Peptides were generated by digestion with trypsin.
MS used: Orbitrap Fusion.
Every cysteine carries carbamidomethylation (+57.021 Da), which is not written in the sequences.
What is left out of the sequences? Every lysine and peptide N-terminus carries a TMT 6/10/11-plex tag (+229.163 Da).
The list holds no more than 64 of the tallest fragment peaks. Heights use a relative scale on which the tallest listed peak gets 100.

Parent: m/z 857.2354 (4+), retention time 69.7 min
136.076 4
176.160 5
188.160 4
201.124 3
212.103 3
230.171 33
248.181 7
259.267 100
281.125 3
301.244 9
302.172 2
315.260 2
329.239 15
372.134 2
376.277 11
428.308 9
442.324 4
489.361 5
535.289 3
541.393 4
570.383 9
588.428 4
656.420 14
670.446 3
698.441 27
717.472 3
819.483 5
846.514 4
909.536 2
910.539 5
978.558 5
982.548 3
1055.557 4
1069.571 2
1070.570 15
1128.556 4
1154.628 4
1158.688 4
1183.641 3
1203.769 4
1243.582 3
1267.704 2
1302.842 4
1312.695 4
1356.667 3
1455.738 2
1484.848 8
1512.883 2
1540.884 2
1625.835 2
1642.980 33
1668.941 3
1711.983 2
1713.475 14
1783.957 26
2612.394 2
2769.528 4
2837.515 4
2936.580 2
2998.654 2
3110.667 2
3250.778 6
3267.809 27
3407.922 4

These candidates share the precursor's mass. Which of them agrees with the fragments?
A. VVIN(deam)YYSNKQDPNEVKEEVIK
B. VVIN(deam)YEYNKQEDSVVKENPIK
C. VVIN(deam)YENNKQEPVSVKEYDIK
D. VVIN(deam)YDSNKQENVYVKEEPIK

(A)
Looking at matched b and y ions, we get 19 for A, 8 for B, 8 for C and 8 for D.

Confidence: near certain
Fragment matches:
230.171: whole tag
1642.980: y10
1783.957: b11
329.239: b1
656.420: b4
1713.475: precursor(2+)
376.277: y1
428.308: b2
301.244: a1
819.483: b5
489.361: y2
1203.769: y6
588.428: y3
846.514: y5
136.076: Y immonium
541.393: b3
1302.842: y7
1668.941: b10
717.472: y4
982.548: b6
1512.883: a9
2998.654: y19
1069.571: b7
1540.884: b9